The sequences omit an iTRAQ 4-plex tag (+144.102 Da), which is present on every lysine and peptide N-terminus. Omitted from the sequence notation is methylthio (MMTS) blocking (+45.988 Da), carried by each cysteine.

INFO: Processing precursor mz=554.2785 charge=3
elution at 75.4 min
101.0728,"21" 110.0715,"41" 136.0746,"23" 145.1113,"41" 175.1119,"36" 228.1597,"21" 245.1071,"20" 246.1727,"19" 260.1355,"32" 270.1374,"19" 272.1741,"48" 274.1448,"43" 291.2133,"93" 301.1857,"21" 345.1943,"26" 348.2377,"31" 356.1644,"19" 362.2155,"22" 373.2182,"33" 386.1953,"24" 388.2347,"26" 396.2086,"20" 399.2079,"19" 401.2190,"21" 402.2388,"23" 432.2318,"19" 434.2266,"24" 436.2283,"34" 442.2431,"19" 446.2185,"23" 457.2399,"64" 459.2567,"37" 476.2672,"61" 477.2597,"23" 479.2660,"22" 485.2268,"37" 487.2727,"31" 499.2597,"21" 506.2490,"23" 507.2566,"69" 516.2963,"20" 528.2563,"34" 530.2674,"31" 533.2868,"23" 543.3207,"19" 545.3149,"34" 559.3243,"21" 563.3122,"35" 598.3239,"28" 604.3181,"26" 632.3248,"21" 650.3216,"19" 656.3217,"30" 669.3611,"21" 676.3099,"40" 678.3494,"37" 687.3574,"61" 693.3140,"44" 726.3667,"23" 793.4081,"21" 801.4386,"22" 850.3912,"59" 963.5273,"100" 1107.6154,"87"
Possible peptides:
1) DLPQAGEIYEEPR (good, 90%)
Precursor error: -5.4 ppm
Explained intensity: 13%
Bond coverage: 8 of 12
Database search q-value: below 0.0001
Source protein: Uncharacterized protein (DN052_07885, A0A2W1K320)
Residues: 170-182
Protein's organism: Acidithiobacillus ferrooxidans
Neutral mass: 1659.814 Da
Peak assignments:
101.0728,"21"[unassigned] 110.0715,"41"[unassigned] 136.0746,"23"[Y immonium] 145.1113,"41"[unassigned] 175.1119,"36"[unassigned] 228.1597,"21"[unassigned] 245.1071,"20"[unassigned] 246.1727,"19"[unassigned] 260.1355,"32"[b1] 270.1374,"19"[unassigned] 272.1741,"48"[y2] 274.1448,"43"[unassigned] 291.2133,"93"[unassigned] 301.1857,"21"[unassigned] 345.1943,"26"[unassigned] 348.2377,"31"[unassigned] 356.1644,"19"[unassigned] 362.2155,"22"[unassigned] 373.2182,"33"[b2] 386.1953,"24"[unassigned] 388.2347,"26"[unassigned] 396.2086,"20"[unassigned] 399.2079,"19"[unassigned] 401.2190,"21"[y3] 402.2388,"23"[unassigned] 432.2318,"19"[unassigned] 434.2266,"24"[unassigned] 436.2283,"34"[unassigned] 442.2431,"19"[unassigned] 446.2185,"23"[unassigned] 457.2399,"64"[unassigned] 459.2567,"37"[unassigned] 476.2672,"61"[unassigned] 477.2597,"23"[unassigned] 479.2660,"22"[unassigned] 485.2268,"37"[unassigned] 487.2727,"31"[unassigned] 499.2597,"21"[unassigned] 506.2490,"23"[unassigned] 507.2566,"69"[unassigned] 516.2963,"20"[unassigned] 528.2563,"34"[unassigned] 530.2674,"31"[y4] 533.2868,"23"[unassigned] 543.3207,"19"[unassigned] 545.3149,"34"[unassigned] 559.3243,"21"[unassigned] 563.3122,"35"[unassigned] 598.3239,"28"[b4] 604.3181,"26"[unassigned] 632.3248,"21"[unassigned] 650.3216,"19"[unassigned] 656.3217,"30"[unassigned] 669.3611,"21"[b5] 676.3099,"40"[unassigned] 678.3494,"37"[unassigned] 687.3574,"61"[unassigned] 693.3140,"44"[y5] 726.3667,"23"[unassigned] 793.4081,"21"[unassigned] 801.4386,"22"[unassigned] 850.3912,"59"[unassigned] 963.5273,"100"[unassigned] 1107.6154,"87"[unassigned]

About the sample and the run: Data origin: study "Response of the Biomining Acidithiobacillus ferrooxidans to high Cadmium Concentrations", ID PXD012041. Sample from Acidithiobacillus ferrooxidans ATCC 53993. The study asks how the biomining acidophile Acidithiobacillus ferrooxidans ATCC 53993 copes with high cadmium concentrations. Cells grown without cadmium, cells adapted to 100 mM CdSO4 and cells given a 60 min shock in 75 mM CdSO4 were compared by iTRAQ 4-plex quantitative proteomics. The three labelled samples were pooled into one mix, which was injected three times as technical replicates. Protease: trypsin. Measured on TripleTOF 5600.